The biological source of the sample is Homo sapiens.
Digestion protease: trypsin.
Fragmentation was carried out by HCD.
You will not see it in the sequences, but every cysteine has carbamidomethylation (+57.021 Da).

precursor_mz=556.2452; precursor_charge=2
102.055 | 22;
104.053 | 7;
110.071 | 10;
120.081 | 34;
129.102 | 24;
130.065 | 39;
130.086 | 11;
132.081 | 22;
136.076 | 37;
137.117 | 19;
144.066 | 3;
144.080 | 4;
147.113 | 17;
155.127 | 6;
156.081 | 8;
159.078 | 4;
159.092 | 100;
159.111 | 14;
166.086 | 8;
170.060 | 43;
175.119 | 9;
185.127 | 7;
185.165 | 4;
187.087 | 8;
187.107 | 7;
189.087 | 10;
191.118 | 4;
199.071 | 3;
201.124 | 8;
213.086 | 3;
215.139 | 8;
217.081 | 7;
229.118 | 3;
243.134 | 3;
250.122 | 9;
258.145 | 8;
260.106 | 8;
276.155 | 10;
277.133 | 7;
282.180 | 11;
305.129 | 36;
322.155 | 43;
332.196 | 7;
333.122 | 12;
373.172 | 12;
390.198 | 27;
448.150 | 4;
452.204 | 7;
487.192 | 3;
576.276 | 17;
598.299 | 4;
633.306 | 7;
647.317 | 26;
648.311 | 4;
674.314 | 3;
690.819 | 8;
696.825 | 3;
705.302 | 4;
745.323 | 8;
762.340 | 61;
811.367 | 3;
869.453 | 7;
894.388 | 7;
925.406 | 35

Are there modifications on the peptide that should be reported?
Yes. Modification list: deamidation on N3.

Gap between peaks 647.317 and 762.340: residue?
Gap of 115.023 observed, consistent with residue mass 115.027 for asparagine (N) with deamidation.

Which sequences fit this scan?
WYN[Deamidated]AWNEK
Certainty: 0.99
Competing matches: none close

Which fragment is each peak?
y1 at 147.113 | y2 at 276.155 | y3 at 390.198 | y4 at 576.276 | y5 at 647.317 | y6 at 762.340 | y7 at 925.406 | y1-H2O at 129.102 | y1-NH3 at 130.086 | y2-H2O at 258.145 | y3-NH3 at 373.172 | b3-NH3 at 448.150 | a2 at 322.155 | int(N[Deamidated]AWN) at 487.192 | immonium E at 102.055 | immonium Y at 136.076 | immonium W at 159.092

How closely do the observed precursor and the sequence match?
The calculated m/z comes out at 556.2458, for an error of -1.1 ppm.